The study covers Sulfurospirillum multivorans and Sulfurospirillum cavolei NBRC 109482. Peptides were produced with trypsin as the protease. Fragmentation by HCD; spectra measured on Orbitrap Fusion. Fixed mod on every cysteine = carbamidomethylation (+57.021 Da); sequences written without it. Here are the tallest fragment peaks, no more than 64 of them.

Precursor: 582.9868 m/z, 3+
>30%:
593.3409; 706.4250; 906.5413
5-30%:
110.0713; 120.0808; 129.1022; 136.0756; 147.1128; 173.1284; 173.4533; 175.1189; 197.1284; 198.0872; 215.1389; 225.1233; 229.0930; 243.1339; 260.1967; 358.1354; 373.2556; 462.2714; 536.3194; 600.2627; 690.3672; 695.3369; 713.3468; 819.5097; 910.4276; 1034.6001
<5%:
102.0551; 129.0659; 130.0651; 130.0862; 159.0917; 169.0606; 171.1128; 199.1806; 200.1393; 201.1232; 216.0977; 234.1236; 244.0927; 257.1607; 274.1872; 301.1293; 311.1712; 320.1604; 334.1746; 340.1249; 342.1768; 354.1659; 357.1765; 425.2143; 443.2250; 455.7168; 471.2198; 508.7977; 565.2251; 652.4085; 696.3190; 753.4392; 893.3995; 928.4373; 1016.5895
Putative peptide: EIENNIQSILGYVVR (99%)
Mods: none; Elemental formula: C77H127N21O25; Protein: Malate synthase G (glcB, A0AA86DYH8); Taxon: Sulfurospirillum multivorans; Neutral mass: 1745.939 Da
Fragment assignments: a1+ (102.0551), imm. Y (136.0756), internal LG (171.1128), internal SI-CO (173.1284), y1+ (175.1189), internal QS-H2O (198.0872), internal SI (201.1232), a2+ (215.1389), internal QS (216.0977), b2-H2O+ (225.1233), internal NN (229.0930), b2+ (243.1339), internal EN (244.0927), y2-NH3+ (257.1607), y2+ (274.1872), internal GYV (320.1604), internal LGY (334.1746), internal ENN-H2O (340.1249), internal NNI (342.1768), b3-H2O+ (354.1659), internal IEN (357.1765), internal ENN (358.1354), y3+ (373.2556), internal NIQS (443.2250), internal IENN (471.2198), y9-H2O++ (508.7977), y4+ (536.3194), y5+ (593.3409), b5+ (600.2627), b6-H2O+ (695.3369), b6-NH3+ (696.3190), y6+ (706.4250), b6+ (713.3468), y7+ (819.5097), y8+ (906.5413), b8-H2O+ (910.4276), b8+ (928.4373), y9-H2O+ (1016.5895), y9+ (1034.6001)